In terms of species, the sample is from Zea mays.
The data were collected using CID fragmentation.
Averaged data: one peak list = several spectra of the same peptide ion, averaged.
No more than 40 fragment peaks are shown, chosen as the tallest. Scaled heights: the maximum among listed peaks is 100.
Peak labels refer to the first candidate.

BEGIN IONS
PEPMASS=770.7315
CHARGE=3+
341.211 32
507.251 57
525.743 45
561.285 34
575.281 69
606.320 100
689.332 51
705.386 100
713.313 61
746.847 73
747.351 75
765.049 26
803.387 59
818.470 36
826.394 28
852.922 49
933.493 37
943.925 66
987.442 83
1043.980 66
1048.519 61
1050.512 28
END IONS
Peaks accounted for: y4 507.251, y5 +V 606.320, y6 +V 705.386, y7 +L 818.470, y8 +D 933.493, y9 +D 1048.519, b9++ 525.743, b10++ +V 575.281, b12++ +LD 689.332, b13++ +D 746.847, b14++ +L 803.387, b15++ +V 852.922, prec-NH3+++ 765.049, b13++ isotope 747.351
Likeliest peptide: ISAFHHLEDVLDDLVVSLC[Carbamidomethyl]K 0.90
Modified residues: carbamidomethylation on C19; Chemical formula: C103H164N26O32S; Theoretical neutral mass: 2309.1726 Da; Matched intensity: 68%; Bond coverage: 8 of 19; Order not fixed by the main ion series: I1-D9, S17-K20